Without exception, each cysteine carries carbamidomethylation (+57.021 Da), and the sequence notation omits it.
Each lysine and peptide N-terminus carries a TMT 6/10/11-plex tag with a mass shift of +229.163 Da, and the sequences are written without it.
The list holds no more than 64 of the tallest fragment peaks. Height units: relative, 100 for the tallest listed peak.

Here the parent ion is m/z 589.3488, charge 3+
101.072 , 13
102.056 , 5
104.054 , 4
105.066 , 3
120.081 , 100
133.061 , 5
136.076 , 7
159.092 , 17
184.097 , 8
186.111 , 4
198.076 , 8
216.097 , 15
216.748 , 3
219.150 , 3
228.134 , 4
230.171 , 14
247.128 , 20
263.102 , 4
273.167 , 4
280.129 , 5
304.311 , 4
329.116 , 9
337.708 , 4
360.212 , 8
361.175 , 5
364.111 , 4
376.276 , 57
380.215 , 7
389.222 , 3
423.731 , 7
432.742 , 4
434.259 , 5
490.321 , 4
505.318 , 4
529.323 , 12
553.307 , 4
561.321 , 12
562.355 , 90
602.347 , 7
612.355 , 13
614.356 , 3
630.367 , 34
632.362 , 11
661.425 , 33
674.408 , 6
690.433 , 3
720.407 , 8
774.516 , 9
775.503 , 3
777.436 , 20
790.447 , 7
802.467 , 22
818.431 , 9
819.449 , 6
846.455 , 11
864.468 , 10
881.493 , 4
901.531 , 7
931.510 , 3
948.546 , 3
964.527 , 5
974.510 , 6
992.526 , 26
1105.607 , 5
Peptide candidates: {"GLETFSQLVWK": "99%"}
Modified residues: only the fixed ones; Molecular formula: C78[13C]8H134N16[15N]2O21; Theoretical neutral mass: 1765.0180 Da; Precursor mass error: +3.7 ppm; Bonds covered: 8 of 10; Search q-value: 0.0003; Protein: Beta-hexosaminidase subunit alpha (Hexa, Q641X3); Protein positions: 138-148; Taxon: Rattus norvegicus; Precursor neutral mass: 1765.025 Da
Fragment assignments:
mz,ion
101.07,imm. Q
102.06,imm. E
120.08,imm. F
159.09,imm. W
216.10,int SQ
230.17,tag ion
273.17,y2-17^2+
376.28,y1
529.32,b3
562.36,y2
612.36,b4-18
630.37,b4
661.43,y3
774.52,y4
777.44,b5
846.46,b6-18
864.47,b6
964.53,a7
974.51,b7-18
992.53,b7
1105.61,b8

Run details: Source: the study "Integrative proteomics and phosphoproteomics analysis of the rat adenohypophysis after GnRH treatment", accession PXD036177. The analysed material came from Rattus norvegicus. Adenohypophysis lysed in 8 M urea, reduced, alkylated, trypsin digested, TMT labelled, high-pH reverse-phase fractionated, IMAC phosphopeptide enrichment; EASY-nLC 1200 nanoLC coupled to Q Exactive HF-X, DDA, MaxQuant. Conditions of this sample: material: adenohypophysis; multiplexed conditions: negative control and GnRH (gonadorelin) treated. Proteolysis: trypsin. Fragmentation by HCD.